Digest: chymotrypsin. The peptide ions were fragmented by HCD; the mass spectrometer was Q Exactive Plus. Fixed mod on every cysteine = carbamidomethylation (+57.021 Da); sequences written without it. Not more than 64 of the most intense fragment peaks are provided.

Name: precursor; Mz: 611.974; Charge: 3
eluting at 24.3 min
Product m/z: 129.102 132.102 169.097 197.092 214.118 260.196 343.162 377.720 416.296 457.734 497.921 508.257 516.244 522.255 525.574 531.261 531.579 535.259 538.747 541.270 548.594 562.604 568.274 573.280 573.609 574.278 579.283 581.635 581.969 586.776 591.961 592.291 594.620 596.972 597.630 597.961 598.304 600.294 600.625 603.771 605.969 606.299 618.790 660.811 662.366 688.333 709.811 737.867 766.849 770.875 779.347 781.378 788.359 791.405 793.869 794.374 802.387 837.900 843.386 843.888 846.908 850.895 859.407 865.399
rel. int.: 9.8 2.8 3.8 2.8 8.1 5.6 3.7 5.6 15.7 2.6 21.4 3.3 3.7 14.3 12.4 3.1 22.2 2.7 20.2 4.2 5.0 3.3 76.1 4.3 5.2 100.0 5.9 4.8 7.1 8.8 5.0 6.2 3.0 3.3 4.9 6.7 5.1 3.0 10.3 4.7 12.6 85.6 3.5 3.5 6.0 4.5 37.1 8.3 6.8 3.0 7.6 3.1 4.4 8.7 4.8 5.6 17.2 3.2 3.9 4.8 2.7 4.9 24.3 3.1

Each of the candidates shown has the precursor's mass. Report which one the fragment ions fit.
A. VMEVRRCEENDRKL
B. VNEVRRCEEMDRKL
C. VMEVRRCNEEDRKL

B, i.e. VNEVRRCEEMDRKL. b and y ions that find a matching peak: 7 for A, 13 for B and 7 for C.

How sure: 99%
Peak assignments: 606.299 p-NH3+++, 709.811 b(11)++, 859.407 y(13)-NH3++, 497.921 y(11)+++, 802.387 y(12)-NH3++, 416.296 y(3), 522.255 b(8)++, 605.969 p-H2O+++, 586.776 b(9)++, 791.405 y(6), 737.867 y(11)-NH3++, 214.118 b(2), 779.347 b(12)-NH3++, 662.366 y(5), 260.196 y(2), 377.720 b(6)++, 843.888 b(13)-NH3++ M+1, 688.333 y(10)-NH3++, 843.386 b(13)-NH3++, 343.162 b(3), 618.790 y(9)++, 132.102 y(1), 197.092 b(2)-NH3, 457.734 b(7)++